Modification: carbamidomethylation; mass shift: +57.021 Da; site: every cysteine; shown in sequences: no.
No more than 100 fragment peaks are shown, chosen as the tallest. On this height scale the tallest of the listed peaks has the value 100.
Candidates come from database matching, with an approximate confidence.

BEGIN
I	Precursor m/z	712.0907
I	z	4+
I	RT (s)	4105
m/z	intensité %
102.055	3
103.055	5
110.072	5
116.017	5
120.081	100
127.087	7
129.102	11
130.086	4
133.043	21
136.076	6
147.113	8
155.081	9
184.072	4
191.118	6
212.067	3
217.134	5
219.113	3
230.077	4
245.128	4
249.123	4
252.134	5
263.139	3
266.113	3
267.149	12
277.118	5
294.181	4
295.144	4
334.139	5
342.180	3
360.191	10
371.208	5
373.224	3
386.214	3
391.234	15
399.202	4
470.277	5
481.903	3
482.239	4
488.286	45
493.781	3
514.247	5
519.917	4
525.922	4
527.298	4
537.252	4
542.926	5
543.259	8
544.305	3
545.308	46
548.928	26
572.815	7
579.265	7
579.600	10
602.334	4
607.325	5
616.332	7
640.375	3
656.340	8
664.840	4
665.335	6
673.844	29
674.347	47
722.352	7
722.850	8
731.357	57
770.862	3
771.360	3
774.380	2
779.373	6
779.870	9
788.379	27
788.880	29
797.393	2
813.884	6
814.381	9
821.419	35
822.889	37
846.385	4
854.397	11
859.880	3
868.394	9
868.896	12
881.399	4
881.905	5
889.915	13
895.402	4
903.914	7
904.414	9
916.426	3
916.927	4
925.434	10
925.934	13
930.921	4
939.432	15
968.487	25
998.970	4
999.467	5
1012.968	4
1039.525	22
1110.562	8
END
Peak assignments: y1 +K (147.113), y2 +F (294.181), y3 +P (391.234), y4 +P (488.286), y5 +G (545.308), y6 +E (674.347), y7 +F (821.419), y8 +F (968.487), y9 +A (1039.525), y10 +A (1110.562), b3 +QTR (386.214), b8^2 (493.781), b9^2 +T (544.305), b10^2 +G (572.815), b11^2 +S (616.332), b12^2 +D (673.844), b13^2 +D (731.357), b14^2 +N (788.379), b14^3 (525.922), b15^2 +C (868.394), b15^3 (579.265), b16^2 +A (903.914), b17^2 +A (939.432), b18^2 +F (1012.968), y1-H2O (129.102), y1-NH3 (130.086), y3-H2O (373.224), y4-H2O (470.277), y6-H2O (656.340), b11-H2O^2 (607.325), b12-H2O^2 (664.840), b12-NH3^2 (665.335), b13-H2O^2 (722.352), b13-NH3^2 (722.850), b14-H2O^2 (779.373), b14-NH3^2 (779.870), b15-NH3^2 (859.880), b16-NH3^2 (895.402), b17-NH3^2 (930.921), int GP-CO (127.087), int GP (155.081), int AF-CO (191.118), int PF-CO (217.134), int AF (219.113), int DN (230.077), int PF (245.128), int FE-CO (249.123), int GPP (252.134), int FF-CO (267.149), int FE (277.118), int FF (295.144), int FEG (334.139), int PPF (342.180), int GPPF (399.202), immonium E (102.055), immonium F (120.081), immonium C(cam) (133.043), immonium Y (136.076), b15^3 isotope (579.600), b14^2 isotope (788.880), b15^2 isotope (868.896), b16^2 isotope (904.414)
Proposed peptide: QTRPYRLATGSDDNCAAFFEGPPFK [0.99]
Theoretical neutral mass: 2844.3290 Da
Error: +1.7 ppm
Matched intensity: 76%
Bonds covered: 18 of 24
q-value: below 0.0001
Protein's organism: Mus musculus
Precursor neutral mass: 2844.334 Da
Stretches of unproven order: Q1-R3, P4-A8

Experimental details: The sample originates from Mus musculus. Sample conditions: fraction: SAX fraction pH 3. Cleavage enzyme: trypsin. Precursor fragmentation: HCD.